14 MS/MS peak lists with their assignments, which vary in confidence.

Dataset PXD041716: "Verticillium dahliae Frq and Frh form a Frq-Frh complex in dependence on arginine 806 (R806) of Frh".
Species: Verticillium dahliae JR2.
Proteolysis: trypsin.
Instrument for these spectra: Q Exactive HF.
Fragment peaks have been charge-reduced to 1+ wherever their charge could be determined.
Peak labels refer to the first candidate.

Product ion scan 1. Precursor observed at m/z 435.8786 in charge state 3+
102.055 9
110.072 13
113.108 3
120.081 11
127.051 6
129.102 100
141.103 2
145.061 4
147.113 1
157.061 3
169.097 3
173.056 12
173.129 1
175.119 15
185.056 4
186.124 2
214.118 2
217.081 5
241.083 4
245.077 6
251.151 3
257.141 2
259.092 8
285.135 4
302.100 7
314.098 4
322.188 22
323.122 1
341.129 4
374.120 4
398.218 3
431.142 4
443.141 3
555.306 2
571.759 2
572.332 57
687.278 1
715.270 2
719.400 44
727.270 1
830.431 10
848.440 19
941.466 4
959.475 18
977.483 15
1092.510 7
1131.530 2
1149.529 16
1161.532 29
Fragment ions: {"175.119": "y1", "322.188": "y2", "572.332": "y4", "719.400": "y5", "848.440": "y6", "977.483": "y7", "1092.510": "y8", "1149.529": "y9", "214.118": "b2", "555.306": "y4-NH3", "830.431": "y6-H2O", "959.475": "y7-H2O", "129.102": "a1", "186.124": "a2", "145.061": "internal GD-CO", "173.056": "internal GD", "217.081": "internal DE-CO", "241.083": "internal EE-H2O", "245.077": "internal DE", "251.151": "internal HL", "257.141": "internal FH-CO", "259.092": "internal EE", "285.135": "internal FH", "302.100": "internal GDE", "374.120": "internal DEE", "398.218": "internal FHL", "431.142": "internal GDEE", "102.055": "E immonium", "110.072": "H immonium", "120.081": "F immonium"}
Possible identities: {"[+57.0215]-VGDEEFHLFR": "85%"}
Mods: carbamidomethylation on the N-terminus; Residues whose order the peaks leave open: H7-L8

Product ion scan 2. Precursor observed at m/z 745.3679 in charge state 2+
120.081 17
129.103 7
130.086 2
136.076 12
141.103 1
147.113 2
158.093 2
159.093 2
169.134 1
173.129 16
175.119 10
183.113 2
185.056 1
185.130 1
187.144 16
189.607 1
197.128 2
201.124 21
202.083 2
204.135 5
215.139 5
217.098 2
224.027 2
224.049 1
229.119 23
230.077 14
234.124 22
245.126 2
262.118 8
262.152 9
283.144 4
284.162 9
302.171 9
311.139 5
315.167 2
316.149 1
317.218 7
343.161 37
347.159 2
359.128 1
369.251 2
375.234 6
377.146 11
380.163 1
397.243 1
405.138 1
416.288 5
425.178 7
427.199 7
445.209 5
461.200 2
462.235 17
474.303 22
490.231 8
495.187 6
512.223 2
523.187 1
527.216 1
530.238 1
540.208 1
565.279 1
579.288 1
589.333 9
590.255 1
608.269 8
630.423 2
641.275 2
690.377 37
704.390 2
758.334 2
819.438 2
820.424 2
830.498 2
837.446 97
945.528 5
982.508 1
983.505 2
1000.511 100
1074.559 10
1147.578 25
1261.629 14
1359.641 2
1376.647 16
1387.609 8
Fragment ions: {"175.119": "y1", "262.152": "y2", "375.234": "y3", "474.303": "y4", "589.333": "y5", "690.377": "y6", "837.446": "y7", "1000.511": "y8", "1147.578": "y9", "1261.629": "y10", "1376.647": "y11", "229.119": "b2", "343.161": "b3", "490.231": "b4", "158.093": "y1-NH3", "245.126": "y2-NH3", "819.438": "y7-H2O", "820.424": "y7-NH3", "982.508": "y8-H2O", "201.124": "a2", "315.167": "a3", "462.235": "a4", "202.083": "internal DN-CO", "230.077": "internal DN", "234.124": "internal NF-CO", "262.118": "internal NF", "283.144": "internal FY-CO", "311.139": "internal FY", "316.149": "internal TDV", "377.146": "internal DNF", "527.216": "internal YFTD", "540.208": "internal DNFY", "120.081": "F immonium", "136.076": "Y immonium"}
Possible identities: {"IDNFYFTDVISR": "99%"}
Mods: none; Termini: one end was not made by the enzyme; Residues whose order the peaks leave open: none

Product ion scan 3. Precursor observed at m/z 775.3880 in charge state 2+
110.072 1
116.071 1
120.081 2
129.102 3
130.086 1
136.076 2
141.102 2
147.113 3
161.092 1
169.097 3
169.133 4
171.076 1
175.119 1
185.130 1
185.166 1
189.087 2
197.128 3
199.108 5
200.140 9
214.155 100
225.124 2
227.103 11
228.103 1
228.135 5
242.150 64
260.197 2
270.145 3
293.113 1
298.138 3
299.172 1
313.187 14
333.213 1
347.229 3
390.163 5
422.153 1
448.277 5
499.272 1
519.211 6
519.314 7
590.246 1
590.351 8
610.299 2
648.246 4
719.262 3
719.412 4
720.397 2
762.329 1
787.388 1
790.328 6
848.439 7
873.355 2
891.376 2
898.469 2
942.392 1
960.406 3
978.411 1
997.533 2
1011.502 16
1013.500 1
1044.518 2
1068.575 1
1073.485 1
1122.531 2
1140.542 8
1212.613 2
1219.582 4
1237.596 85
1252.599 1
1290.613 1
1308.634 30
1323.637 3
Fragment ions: {"147.113": "y1", "260.197": "y2", "347.229": "y3", "448.277": "y4", "519.314": "y5", "590.351": "y6", "848.439": "y8", "1011.502": "y9", "1140.542": "y10", "1237.596": "y11", "1308.634": "y12", "242.150": "b2", "313.187": "b3", "129.102": "y1-H2O", "130.086": "y1-NH3", "1122.531": "y10-H2O", "1219.582": "y11-H2O", "610.299": "y11-H2O++", "1290.613": "y12-H2O", "214.155": "a2", "141.102": "internal AP-CO", "161.092": "internal TS-CO", "169.097": "internal AP", "171.076": "internal TS-H2O", "185.130": "internal LA", "189.087": "internal TS", "199.108": "internal PE-CO", "227.103": "internal PE", "293.113": "internal EY", "298.138": "internal APE", "390.163": "internal PEY", "422.153": "internal EYE", "519.211": "internal PEYE", "136.076": "Y immonium"}
Possible identities: {"[+57.0215]-ALAPEYEEAATSLK": "65%"}

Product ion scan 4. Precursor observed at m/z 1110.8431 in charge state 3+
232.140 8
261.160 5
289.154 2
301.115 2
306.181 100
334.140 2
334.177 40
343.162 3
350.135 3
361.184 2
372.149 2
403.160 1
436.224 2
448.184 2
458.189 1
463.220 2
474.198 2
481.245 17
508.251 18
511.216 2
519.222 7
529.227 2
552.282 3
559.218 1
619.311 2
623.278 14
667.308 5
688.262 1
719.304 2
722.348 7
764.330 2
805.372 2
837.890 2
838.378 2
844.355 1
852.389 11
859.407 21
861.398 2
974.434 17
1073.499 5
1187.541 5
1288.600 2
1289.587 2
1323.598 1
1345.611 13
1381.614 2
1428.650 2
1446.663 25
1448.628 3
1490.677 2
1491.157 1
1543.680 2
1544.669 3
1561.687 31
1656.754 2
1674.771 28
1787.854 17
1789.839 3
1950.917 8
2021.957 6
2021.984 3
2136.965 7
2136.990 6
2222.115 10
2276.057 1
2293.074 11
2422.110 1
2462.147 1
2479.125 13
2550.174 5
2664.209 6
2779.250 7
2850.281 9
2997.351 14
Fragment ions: {"232.140": "y2", "361.184": "y3", "508.251": "y4", "623.278": "y5", "722.348": "y6", "859.407": "y7", "974.434": "y8", "1073.499": "y9", "1187.541": "y10", "1288.600": "y11", "1345.611": "y12", "1446.663": "y13", "1561.687": "y14", "1674.771": "y15", "837.890": "y15++", "1787.854": "y16", "1950.917": "y17", "2021.957": "y18", "2136.990": "y19", "2293.074": "y21", "2422.110": "y22", "2479.125": "y23", "2550.174": "y24", "2664.209": "y25", "2779.250": "y26", "2850.281": "y27", "2997.351": "y28", "334.177": "b2", "481.245": "b3", "552.282": "b4", "667.308": "b5", "852.389": "b7", "1543.680": "b14", "1656.754": "b15", "1428.650": "y13-H2O", "1544.669": "y14-NH3", "2276.057": "y21-NH3", "1323.598": "y25-H2O++", "1381.614": "y26-NH3++", "1490.677": "y28-NH3++", "764.330": "b6-NH3", "306.181": "a2", "261.160": "internal LF", "301.115": "internal ADN", "334.140": "internal FAD", "343.162": "internal GEGV", "350.135": "internal DAY", "372.149": "internal ADNA", "448.184": "internal FADN", "463.220": "internal DAYI"}
Possible identities: {"[+57.0215]-YLFADNAGEGVDAYIIDTGTNVDHVDFEGR": "65%"}

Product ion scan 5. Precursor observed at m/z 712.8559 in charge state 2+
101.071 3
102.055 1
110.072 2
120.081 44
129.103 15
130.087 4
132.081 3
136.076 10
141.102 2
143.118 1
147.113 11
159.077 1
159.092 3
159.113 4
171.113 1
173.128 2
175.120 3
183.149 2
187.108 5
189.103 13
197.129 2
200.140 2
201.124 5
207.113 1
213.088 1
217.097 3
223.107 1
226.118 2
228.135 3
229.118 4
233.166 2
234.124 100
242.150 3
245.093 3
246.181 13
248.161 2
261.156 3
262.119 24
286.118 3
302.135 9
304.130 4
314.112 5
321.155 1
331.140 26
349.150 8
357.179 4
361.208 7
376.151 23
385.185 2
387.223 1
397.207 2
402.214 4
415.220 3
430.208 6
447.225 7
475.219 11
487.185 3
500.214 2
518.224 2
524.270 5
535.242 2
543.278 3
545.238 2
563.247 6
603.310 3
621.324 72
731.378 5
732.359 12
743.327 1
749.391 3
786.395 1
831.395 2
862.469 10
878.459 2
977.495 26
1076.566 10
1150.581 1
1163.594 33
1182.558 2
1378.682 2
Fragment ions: {"147.113": "y1", "246.181": "y2", "361.208": "y3", "524.270": "y4", "621.324": "y5", "749.391": "y6", "862.469": "y7", "977.495": "y8", "1076.566": "y9", "1163.594": "y10", "262.119": "b2", "349.150": "b3", "563.247": "b5", "129.103": "y1-H2O", "130.087": "y1-NH3", "603.310": "y5-H2O", "731.378": "y6-H2O", "732.359": "y6-NH3", "331.140": "b3-H2O", "430.208": "b4-H2O", "545.238": "b5-H2O", "234.124": "a2", "321.155": "a3", "159.113": "internal SV-CO", "187.108": "internal SV", "201.124": "internal DL-CO", "226.118": "internal QP", "229.118": "internal DL", "242.150": "internal LQ", "302.135": "internal SVD", "357.179": "internal DLQ", "376.151": "internal PYD", "415.220": "internal SVDL", "475.219": "internal PYDV", "101.071": "Q immonium", "120.081": "F immonium", "136.076": "Y immonium"}
Possible identities: {"[+57.0215]-GFSVDLQPYDVK": "65%"}

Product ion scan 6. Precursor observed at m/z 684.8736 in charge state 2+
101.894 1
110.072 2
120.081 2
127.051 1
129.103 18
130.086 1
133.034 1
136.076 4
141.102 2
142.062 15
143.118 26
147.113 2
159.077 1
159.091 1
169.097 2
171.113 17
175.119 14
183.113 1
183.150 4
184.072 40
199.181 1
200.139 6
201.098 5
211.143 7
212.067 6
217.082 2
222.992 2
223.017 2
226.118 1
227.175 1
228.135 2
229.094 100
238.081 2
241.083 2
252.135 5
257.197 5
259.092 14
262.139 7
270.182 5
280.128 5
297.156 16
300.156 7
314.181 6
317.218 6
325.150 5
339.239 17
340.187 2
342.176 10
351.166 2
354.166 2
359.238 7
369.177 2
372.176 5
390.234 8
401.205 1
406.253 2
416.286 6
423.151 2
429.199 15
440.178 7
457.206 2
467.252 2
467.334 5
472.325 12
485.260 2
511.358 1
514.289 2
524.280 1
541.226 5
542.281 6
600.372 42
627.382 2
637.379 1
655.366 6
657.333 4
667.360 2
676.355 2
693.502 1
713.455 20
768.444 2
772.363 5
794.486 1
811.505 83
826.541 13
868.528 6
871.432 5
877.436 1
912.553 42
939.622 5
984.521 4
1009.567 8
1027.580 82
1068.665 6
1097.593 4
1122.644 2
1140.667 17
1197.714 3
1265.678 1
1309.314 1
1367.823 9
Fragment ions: {"147.113": "y1", "262.139": "y2", "524.280": "y4", "1027.580": "y8", "514.289": "y8++", "1140.667": "y9", "229.094": "b2", "342.176": "b3", "129.103": "y1-H2O", "130.086": "y1-NH3", "1009.567": "y8-H2O", "1122.644": "y9-H2O", "212.067": "b2-NH3", "325.150": "b3-NH3", "201.098": "a2", "314.181": "a3", "676.355": "precursor-NH3++", "110.072": "H immonium", "136.076": "Y immonium"}
Possible identities: {"NNLHRLPYVDK": "95%"}
Mods: none; Termini: one end was not made by the enzyme; Residues whose order the peaks leave open: H4-P7, Y8-V9

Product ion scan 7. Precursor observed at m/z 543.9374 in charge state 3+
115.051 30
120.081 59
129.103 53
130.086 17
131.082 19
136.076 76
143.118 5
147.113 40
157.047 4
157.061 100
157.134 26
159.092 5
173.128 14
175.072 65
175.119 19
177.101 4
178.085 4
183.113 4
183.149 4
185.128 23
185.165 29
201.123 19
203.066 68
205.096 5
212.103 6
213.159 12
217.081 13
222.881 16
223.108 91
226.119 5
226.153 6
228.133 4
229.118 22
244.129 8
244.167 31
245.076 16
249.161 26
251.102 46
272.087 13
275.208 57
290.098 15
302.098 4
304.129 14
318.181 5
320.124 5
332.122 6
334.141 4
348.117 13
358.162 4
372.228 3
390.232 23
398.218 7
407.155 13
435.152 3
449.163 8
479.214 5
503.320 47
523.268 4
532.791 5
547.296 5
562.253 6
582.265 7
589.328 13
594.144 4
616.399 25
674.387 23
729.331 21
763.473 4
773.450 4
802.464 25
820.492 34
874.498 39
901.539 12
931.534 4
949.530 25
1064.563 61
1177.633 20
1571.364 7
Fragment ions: {"147.113": "y1", "275.208": "y2", "390.232": "y3", "503.320": "y4", "616.399": "y5", "763.473": "y6", "820.492": "y7", "949.530": "y8", "1064.563": "y9", "532.791": "y9++", "589.328": "y10++", "203.066": "b2", "290.098": "b3", "129.103": "y1-H2O", "130.086": "y1-NH3", "372.228": "y3-H2O", "931.534": "y8-H2O", "272.087": "b3-H2O", "435.152": "b4-H2O", "175.072": "a2", "177.101": "internal GF-CO", "201.123": "internal LD-CO", "205.096": "internal GF", "217.081": "internal DE-CO", "223.108": "internal SY-CO", "229.118": "internal LD", "244.129": "internal DK", "245.076": "internal DE", "251.102": "internal SY", "302.098": "internal DEG", "318.181": "internal GFI", "334.141": "internal EGF", "358.162": "internal LDE", "479.214": "internal DSYL", "120.081": "F immonium", "136.076": "Y immonium"}
Possible identities: {"SDSYLDEGFILDKK": "99%"}
Mods: none; Termini: one end was not made by the enzyme; Residues whose order the peaks leave open: S1-D2

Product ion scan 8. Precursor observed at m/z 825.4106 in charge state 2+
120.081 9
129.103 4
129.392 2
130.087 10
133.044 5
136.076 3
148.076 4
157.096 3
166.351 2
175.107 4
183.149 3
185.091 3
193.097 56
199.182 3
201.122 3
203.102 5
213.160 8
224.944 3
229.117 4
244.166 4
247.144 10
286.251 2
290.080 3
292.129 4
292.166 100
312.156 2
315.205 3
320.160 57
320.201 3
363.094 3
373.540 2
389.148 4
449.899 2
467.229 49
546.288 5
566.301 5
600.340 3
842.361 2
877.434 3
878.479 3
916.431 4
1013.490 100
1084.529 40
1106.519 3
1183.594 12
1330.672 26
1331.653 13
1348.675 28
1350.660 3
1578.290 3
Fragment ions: {"546.288": "y4", "916.431": "y8", "1013.490": "y9", "1084.529": "y10", "1183.594": "y11", "1330.672": "y12", "320.160": "b2", "467.229": "b3", "566.301": "b4", "193.097": "a1", "292.166": "a2", "157.096": "internal PS-CO", "185.091": "internal PS", "247.144": "internal VF", "120.081": "F immonium", "136.076": "Y immonium"}
Possible identities: {"[+57.0215]-YVFVAPPSADELER": "40%"}

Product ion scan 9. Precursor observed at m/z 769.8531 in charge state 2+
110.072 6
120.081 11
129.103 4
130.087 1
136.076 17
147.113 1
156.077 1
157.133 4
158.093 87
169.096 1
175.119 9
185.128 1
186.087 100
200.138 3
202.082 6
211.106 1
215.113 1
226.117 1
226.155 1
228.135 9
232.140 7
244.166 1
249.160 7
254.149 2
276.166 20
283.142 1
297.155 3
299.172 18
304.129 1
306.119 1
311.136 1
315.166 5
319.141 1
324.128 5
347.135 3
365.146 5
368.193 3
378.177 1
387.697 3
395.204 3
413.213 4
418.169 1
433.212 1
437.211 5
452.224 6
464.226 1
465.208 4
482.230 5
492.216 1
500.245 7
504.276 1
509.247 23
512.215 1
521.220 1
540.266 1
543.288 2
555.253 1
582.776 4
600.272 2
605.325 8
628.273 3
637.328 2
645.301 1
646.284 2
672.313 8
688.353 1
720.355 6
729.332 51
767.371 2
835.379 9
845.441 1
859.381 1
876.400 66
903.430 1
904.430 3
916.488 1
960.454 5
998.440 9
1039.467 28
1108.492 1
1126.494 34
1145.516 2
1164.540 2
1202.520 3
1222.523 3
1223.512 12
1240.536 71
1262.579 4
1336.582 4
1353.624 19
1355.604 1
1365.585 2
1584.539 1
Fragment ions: {"175.119": "y1", "232.140": "y2", "395.204": "y3", "452.224": "y4", "509.247": "y5", "672.313": "y6", "729.332": "y7", "876.400": "y8", "1039.467": "y9", "1126.494": "y10", "1240.536": "y11", "1353.624": "y12", "186.087": "b2", "299.172": "b3", "413.213": "b4", "500.245": "b5", "215.113": "y2-NH3", "378.177": "y3-NH3", "492.216": "y5-NH3", "859.381": "y8-NH3", "1108.492": "y10-H2O", "1222.523": "y11-H2O", "1223.512": "y11-NH3", "645.301": "b6-H2O", "646.284": "b6-NH3", "158.093": "a2", "157.133": "internal AI-CO", "185.128": "internal AI", "200.138": "internal IN-CO", "202.082": "internal NS", "228.135": "internal IN", "297.155": "internal INS-H2O", "315.166": "internal INS", "347.135": "internal NSY-H2O", "365.146": "internal NSY", "512.215": "internal NSYF", "120.081": "F immonium", "136.076": "Y immonium"}
Possible identities: {"[+57.0215]-GAINSYFGYGGYGR": "75%"}

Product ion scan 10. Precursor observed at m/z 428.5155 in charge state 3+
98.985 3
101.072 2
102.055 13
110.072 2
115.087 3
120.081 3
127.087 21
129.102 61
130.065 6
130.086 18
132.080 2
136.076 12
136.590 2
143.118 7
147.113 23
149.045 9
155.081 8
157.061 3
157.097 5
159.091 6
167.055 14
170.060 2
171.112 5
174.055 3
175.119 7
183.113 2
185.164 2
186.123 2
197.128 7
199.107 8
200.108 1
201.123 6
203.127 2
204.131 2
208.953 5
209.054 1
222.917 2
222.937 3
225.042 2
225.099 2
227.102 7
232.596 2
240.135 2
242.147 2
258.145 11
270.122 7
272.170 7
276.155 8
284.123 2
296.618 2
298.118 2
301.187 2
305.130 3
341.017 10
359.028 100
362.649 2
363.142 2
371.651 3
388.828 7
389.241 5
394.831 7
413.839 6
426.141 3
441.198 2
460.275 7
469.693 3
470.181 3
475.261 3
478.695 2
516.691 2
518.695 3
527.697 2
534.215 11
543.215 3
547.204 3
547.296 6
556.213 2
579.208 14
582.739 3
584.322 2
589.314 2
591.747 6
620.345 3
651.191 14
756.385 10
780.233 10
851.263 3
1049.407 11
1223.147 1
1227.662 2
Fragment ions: {"147.113": "y1", "276.155": "y2", "389.241": "y3", "460.275": "y4", "589.314": "y5", "371.651": "y6++", "478.695": "y8++", "543.215": "y9++", "591.747": "y10++", "394.831": "y10+++", "199.107": "b2", "129.102": "y1-H2O", "130.086": "y1-NH3", "258.145": "y2-H2O", "362.649": "y6-H2O++", "363.142": "y6-NH3++", "469.693": "y8-H2O++", "470.181": "y8-NH3++", "534.215": "y9-H2O++", "582.739": "y10-H2O++", "171.112": "a2", "102.055": "E immonium"}
Possible identities: {"TPEVDDEALEK + a calcium ion in place of two protons (+37.947 Da) (site open)": "90%"}

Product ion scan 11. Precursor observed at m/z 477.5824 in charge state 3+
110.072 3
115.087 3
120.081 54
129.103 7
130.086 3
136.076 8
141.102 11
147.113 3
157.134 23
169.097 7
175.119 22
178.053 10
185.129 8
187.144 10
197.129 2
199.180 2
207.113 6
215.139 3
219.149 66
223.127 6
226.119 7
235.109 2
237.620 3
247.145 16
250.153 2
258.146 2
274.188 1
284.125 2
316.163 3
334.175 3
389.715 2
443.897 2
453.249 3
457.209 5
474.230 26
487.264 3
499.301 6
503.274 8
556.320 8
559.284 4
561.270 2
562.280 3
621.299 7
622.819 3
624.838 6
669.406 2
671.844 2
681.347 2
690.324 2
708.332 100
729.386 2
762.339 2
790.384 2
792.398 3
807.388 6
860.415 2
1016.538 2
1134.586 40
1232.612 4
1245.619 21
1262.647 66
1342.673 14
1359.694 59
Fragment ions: none
Possible identities: not identified

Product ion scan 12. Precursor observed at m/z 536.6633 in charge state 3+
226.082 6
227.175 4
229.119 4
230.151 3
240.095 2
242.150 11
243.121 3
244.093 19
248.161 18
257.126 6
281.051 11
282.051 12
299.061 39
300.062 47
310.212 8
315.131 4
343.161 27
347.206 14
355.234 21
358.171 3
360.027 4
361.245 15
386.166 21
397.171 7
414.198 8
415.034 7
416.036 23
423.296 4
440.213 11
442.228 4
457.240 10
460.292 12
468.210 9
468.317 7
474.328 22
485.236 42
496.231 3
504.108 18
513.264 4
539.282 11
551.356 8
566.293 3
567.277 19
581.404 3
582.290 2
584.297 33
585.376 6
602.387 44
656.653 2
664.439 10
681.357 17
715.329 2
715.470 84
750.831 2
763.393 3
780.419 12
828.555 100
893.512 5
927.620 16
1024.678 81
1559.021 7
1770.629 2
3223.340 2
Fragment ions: {"248.161": "y2", "361.245": "y3", "474.328": "y4", "602.387": "y5", "715.470": "y6", "828.555": "y7", "927.620": "y8", "1024.678": "y9", "257.126": "b3", "386.166": "b4", "485.236": "b5", "584.297": "b6", "681.357": "b7", "780.419": "b8", "893.512": "b9", "230.151": "y2-H2O", "240.095": "b3-NH3", "468.210": "b5-NH3", "566.293": "b6-H2O", "567.277": "b6-NH3", "763.393": "b8-NH3", "358.171": "a4", "457.240": "a5", "226.082": "internal NE-H2O", "227.175": "internal LL", "229.119": "internal EV", "242.150": "internal LQ", "244.093": "internal NE", "310.212": "internal PVL", "315.131": "internal ANE", "343.161": "internal NEV", "355.234": "internal LLQ", "414.198": "internal ANEV", "423.296": "internal PVLL", "442.228": "internal NEVV", "468.317": "internal LLQL", "551.356": "internal PVLLQ", "664.439": "internal PVLLQL"}
Possible identities: {"AANEVVPVLLQLLTK": "99%"}
Mods: none; Termini: one end was not made by the enzyme; Residues whose order the peaks leave open: A1-N3, T14-K15

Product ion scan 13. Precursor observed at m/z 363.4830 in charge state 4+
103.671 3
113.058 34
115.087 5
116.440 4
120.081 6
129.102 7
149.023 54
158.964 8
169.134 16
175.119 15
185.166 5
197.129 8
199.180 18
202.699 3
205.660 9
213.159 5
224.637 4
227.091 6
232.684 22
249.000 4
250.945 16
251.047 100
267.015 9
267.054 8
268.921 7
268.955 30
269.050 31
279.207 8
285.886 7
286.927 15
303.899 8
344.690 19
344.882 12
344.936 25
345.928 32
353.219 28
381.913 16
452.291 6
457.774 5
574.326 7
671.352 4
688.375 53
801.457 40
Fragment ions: {"175.119": "y1", "574.326": "y4", "688.375": "y5", "344.690": "y5++", "801.457": "y6", "457.774": "y7++", "671.352": "y5-NH3"}
Possible identities: {"IKPVVIINK[+57.0215]VDR": "30%", "IKPVVIINKVD[+57.0215]R": "10%"}
These differ only in where the modification sits.

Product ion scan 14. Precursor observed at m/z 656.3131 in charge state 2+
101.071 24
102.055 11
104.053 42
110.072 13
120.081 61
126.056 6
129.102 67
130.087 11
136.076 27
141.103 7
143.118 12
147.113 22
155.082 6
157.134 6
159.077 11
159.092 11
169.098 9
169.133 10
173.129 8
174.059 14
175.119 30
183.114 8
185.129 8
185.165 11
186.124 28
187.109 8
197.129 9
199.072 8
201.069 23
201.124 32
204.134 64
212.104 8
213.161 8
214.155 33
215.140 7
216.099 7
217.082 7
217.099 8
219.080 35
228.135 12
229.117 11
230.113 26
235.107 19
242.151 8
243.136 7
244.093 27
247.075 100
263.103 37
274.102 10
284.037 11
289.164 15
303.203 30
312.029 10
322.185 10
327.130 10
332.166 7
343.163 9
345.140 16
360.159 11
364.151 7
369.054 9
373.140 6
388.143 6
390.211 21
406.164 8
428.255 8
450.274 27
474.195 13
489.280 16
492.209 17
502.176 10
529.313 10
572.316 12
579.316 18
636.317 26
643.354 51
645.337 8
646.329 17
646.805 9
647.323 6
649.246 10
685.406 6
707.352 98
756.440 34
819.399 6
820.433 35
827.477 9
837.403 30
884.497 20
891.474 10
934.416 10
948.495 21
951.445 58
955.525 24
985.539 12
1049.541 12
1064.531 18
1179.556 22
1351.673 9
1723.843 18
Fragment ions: {"263.103": "y2", "364.151": "y3", "492.209": "y5", "243.136": "b2", "707.352": "b6", "820.433": "b7", "891.474": "b8", "948.495": "b9", "1049.541": "b10", "474.195": "y5-H2O", "215.140": "a2", "647.323": "precursor-H2O++", "102.055": "E immonium", "104.053": "M immonium", "136.076": "Y immonium"}
Possible identities: {"LEYMGLIAGTPM[+15.9949]": "85%"}
Mods: oxidation on M12; Termini: one end was not made by the enzyme; Residues whose order the peaks leave open: L1-E2, Y3-L6, P11-M12